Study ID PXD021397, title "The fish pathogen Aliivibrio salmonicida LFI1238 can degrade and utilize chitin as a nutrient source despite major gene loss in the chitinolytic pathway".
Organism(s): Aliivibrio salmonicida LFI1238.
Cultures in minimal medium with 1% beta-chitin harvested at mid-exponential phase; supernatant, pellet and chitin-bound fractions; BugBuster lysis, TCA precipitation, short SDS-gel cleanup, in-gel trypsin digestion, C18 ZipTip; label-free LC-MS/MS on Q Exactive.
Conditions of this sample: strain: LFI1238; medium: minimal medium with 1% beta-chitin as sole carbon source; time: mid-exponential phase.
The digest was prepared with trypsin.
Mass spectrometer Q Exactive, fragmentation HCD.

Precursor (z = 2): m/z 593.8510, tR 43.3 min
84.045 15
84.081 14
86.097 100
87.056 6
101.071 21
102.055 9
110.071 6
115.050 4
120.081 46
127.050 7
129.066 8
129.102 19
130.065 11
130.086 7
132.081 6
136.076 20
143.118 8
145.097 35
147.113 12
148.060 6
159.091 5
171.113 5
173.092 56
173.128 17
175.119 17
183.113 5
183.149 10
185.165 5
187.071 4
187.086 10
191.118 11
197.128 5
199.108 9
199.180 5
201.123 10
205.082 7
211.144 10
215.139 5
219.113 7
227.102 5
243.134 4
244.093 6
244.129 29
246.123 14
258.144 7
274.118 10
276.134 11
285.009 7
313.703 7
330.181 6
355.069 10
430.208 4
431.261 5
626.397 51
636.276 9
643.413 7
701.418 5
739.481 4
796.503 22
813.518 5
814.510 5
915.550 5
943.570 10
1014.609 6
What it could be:
- TAAFGLPLIQR, 0.99
PTMs: none | Calculated mass: 1185.6870 Da | Share of listed intensity explained: 60% | Bond coverage: 6 of 10 | Species: Aliivibrio salmonicida | Precursor neutral mass: 1185.687 Da | Residues the ladder does not order: T1-A2, P7-Q10
Annotated peaks: 175.119 y1 +R, 626.397 y5, 313.703 y5++, 739.481 y6 +L, 796.503 y7 +G, 943.570 y8 +F, 1014.609 y9 +A, 173.092 b2 +TA, 244.129 b3 +A, 430.208 b5-H2O, 145.097 a2, 143.118 internal-GL-CO, 171.113 internal-GL, 183.149 internal-LP-CO, 191.118 internal-AF-CO, 211.144 internal-LP, 219.113 internal-AF, 276.134 internal-AFG, 84.045 imm. Q-NH3, 86.097 imm. L/I, 101.071 imm. Q, 120.081 imm. F